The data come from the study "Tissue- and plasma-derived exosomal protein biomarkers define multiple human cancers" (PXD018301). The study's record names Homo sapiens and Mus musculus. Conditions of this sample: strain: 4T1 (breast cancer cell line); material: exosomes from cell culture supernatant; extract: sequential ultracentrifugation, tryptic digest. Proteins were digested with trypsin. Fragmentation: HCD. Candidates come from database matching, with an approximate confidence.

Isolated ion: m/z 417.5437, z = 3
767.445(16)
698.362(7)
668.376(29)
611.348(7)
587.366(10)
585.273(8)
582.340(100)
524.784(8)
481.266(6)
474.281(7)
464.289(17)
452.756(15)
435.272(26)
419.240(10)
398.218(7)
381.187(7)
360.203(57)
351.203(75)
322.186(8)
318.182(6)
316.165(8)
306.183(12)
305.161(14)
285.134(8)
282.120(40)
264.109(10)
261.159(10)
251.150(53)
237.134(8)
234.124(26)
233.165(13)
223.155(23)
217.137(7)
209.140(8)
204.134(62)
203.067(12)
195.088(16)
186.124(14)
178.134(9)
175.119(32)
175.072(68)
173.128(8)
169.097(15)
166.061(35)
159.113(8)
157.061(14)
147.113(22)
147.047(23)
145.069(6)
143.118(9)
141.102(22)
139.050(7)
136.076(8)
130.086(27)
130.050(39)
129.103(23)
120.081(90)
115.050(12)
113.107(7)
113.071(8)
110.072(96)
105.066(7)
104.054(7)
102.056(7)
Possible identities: no reliable match
Precursor neutral mass: 1249.609 Da